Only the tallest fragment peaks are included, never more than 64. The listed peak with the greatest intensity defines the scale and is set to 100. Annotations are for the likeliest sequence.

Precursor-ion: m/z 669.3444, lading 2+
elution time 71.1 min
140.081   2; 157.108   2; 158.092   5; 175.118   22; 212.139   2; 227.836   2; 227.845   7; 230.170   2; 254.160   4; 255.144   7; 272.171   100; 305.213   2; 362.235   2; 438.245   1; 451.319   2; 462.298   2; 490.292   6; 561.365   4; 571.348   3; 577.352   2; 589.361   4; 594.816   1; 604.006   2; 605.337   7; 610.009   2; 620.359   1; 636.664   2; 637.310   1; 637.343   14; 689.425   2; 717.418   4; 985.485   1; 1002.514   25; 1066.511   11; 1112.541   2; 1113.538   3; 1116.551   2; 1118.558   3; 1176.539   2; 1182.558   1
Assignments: 175.118 = y1 +R; 272.171 = y2 +P; 362.235 = b1 +[TMTpro]-G; 490.292 = b2 +Q; 589.361 = b3 +V; 717.418 = b4 +Q; 1066.511 = b7 +M[Oxidation]SD; 157.108 = y1-H2O; 158.092 = y1-NH3; 254.160 = y2-H2O; 255.144 = y2-NH3; 571.348 = b3-H2O; 1002.514 = b7-CH4SO; 462.298 = a2; 561.365 = a3; 689.425 = a4; 637.343 = precursor-CH4SO^2; 305.213 = cleaved tag
Proposed sequence: [TMTpro]-GQVQM[Oxidation]SDPR
How sure: confident
Mods: a TMTpro tag on the N-terminus and oxidation on M5 | Precursor mass error: +0.9 ppm | Explained intensity: 81% | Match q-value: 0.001 | Measured neutral mass: 1336.674 Da | Order not fixed by the main ion series: M5-D7

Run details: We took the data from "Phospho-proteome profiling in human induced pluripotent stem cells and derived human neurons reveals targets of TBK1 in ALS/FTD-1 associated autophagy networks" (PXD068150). Sample: Homo sapiens. Sample conditions: method: TMTpro 18-plex, Orbitrap HCD MS2. Protease used: trypsin. Fragmentation was carried out by HCD.